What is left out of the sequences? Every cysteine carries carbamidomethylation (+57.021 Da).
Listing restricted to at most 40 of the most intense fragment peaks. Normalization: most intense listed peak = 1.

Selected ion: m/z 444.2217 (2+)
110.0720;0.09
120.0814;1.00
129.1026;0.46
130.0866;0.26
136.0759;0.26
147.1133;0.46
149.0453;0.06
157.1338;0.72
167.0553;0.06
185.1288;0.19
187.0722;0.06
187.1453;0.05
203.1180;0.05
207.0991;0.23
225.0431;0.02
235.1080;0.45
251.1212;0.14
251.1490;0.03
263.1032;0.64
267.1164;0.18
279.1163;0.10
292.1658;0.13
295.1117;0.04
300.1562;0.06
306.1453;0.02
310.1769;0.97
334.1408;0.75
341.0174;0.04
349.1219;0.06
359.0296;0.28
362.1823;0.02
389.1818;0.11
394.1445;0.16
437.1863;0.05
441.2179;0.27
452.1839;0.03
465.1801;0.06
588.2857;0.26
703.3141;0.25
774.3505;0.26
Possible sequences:
1. LADFMYK 99%
Monoisotopic mass: 886.4259 Da
Error: +3.3 ppm
Cleavages seen: 6 of 6
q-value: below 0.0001
Measured neutral mass: 886.429 Da
Residues the ladder does not order: none
Assignments:
110.0720;0.09 "?"
120.0814;1.00 "imm F"
129.1026;0.46 "y1-H2O"
130.0866;0.26 "y1-NH3"
136.0759;0.26 "imm Y"
147.1133;0.46 "y1"
149.0453;0.06 "?"
157.1338;0.72 "a2"
167.0553;0.06 "?"
185.1288;0.19 "b2"
187.0722;0.06 "int(AD)"
187.1453;0.05 "?"
203.1180;0.05 "?"
207.0991;0.23 "?"
225.0431;0.02 "?"
235.1080;0.45 "int(DF-CO)"
251.1212;0.14 "int(FM-CO)"
251.1490;0.03 "?"
263.1032;0.64 "int(DF)"
267.1164;0.18 "int(MY-CO)"
279.1163;0.10 "int(FM)"
292.1658;0.13 "y2-H2O"
295.1117;0.04 "int(MY)"
300.1562;0.06 "b3"
306.1453;0.02 "?"
310.1769;0.97 "y2"
334.1408;0.75 "int(ADF)"
341.0174;0.04 "?"
349.1219;0.06 "?"
359.0296;0.28 "?"
362.1823;0.02 "?"
389.1818;0.11 "?"
394.1445;0.16 "int(DFM)"
437.1863;0.05 "?"
441.2179;0.27 "y3"
452.1839;0.03 "?"
465.1801;0.06 "int(ADFM)"
588.2857;0.26 "y4"
703.3141;0.25 "y5"
774.3505;0.26 "y6"

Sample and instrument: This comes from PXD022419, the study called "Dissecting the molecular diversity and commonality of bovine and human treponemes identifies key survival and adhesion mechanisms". Sample conditions: material: cell pellet. Digestion: trypsin. The measurements were made on Q Exactive.